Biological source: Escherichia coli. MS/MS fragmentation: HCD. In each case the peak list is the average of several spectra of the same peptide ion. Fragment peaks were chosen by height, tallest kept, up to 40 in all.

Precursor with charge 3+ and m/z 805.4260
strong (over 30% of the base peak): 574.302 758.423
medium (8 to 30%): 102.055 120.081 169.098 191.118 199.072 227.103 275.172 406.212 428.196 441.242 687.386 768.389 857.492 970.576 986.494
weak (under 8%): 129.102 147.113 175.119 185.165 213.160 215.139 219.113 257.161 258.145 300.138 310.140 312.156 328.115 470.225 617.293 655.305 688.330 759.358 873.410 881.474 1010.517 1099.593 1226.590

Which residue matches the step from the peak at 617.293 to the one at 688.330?
Gap 71.037: alanine (A), residue mass 71.037.

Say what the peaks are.
y1 +K 147.113; y2 +Q 275.172; y3 +M 406.212; y5 +PA 574.302; y6 +I 687.386; y7 +A 758.423; y8 +V 857.492; y9 +L 970.576; b2 +AF 219.113; b6 617.293; b7 +A 688.330; b10 +AGG 873.410; b11 +I 986.494; y1-H2O 129.102; y2-H2O 257.161; y2-NH3 258.145; a2 191.118; int(PA) 169.098; int(LV-CO) 185.165; int(LV) 213.160; int(PE) 227.103; int(PAM) 300.138; int(PAMQ) 428.196; int(PETAA) 470.225; imm(E) 102.055; imm(F) 120.081

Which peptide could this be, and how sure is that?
{"AFPETAAAGGIIESELVAIPAMQK": "99%"}

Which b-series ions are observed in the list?
b2, b6, b7, b10 and b11.

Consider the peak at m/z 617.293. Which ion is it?
The peak at m/z 617.293 is the ion b6, which here means the first 6 residues (AFPETA), charge 1+.

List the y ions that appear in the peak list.
y1, y2, y3, y5, y6, y7, y8 and y9.